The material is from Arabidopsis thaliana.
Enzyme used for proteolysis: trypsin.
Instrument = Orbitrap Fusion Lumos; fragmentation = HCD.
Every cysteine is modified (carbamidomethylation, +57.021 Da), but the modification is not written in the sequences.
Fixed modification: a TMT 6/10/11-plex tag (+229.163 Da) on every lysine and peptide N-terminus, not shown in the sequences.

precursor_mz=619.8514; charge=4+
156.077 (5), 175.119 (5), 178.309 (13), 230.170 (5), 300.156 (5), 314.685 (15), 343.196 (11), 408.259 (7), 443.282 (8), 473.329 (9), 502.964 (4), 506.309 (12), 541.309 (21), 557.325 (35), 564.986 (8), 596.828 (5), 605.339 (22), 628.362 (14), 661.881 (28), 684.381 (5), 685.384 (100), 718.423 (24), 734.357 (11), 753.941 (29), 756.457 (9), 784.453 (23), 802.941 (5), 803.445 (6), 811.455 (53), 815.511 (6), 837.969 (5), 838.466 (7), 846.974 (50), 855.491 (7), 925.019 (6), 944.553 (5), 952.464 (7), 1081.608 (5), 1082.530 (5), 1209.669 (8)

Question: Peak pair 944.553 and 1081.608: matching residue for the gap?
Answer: Observed difference: 137.055. Matching residue: histidine (H). Residue mass: 137.059.

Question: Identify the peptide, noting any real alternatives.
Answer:
* VNNAGVAN(+0.98)ALIQHEWRPK: firm

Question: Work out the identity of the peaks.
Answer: y2 at 473.33; y4 at 815.51; y4(2+) at 408.26; y5 at 944.55; y6 at 1081.61; y6(2+) at 541.31; y7 at 1209.67; y7(2+) at 605.34; y8(2+) at 661.88; y9(2+) at 718.42; y10(2+) at 753.94; y10(3+) at 502.96; y11(2+) at 811.46; y12(2+) at 846.97; y12(3+) at 564.99; y14(2+) at 925.02; b2 at 443.28; b3 at 557.33; b4 at 628.36; b5 at 685.38; b6 at 784.45; b7 at 855.49; y7-NH3(2+) at 596.83; y11-NH3(2+) at 802.94; y12-H2O(2+) at 837.97; b7-NH3 at 838.47; a6 at 756.46; int(N(+0.98)AL) at 300.16; whole tag at 230.17; y11-NH3(2+) 13C at 803.45

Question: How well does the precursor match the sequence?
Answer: The error is +0.5 ppm relative to the theoretical m/z of 619.8511.